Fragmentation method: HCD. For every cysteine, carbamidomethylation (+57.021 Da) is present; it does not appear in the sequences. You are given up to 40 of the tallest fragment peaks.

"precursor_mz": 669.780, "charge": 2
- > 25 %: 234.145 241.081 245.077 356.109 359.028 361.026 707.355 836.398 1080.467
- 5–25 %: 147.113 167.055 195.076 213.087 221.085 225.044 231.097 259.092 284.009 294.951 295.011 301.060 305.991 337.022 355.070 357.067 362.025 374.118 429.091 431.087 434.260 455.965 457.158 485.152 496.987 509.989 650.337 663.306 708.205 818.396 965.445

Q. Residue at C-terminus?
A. Lysine [K].

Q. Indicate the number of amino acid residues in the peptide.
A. Its length is 12 residues.

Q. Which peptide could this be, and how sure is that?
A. EEDEEGSESISK
Posterior probability: 99%

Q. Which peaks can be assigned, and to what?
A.
  147.113 y1
  234.145 y2
  434.260 y4
  650.337 y6
  707.355 y7
  836.398 y8
  965.445 y9
  1080.467 y10
  259.092 b2
  374.118 b3
  241.081 b2-H2O
  356.109 b3-H2O
  485.152 b4-H2O
  231.097 a2
  245.077 ED internal

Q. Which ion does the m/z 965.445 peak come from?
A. mz=965.445; ion=y9; description=the last 9 residues (EEGSESISK), charge 1+

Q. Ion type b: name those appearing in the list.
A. b2 and b3.

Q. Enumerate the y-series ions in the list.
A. y1, y2, y4, y6, y7, y8, y9 and y10.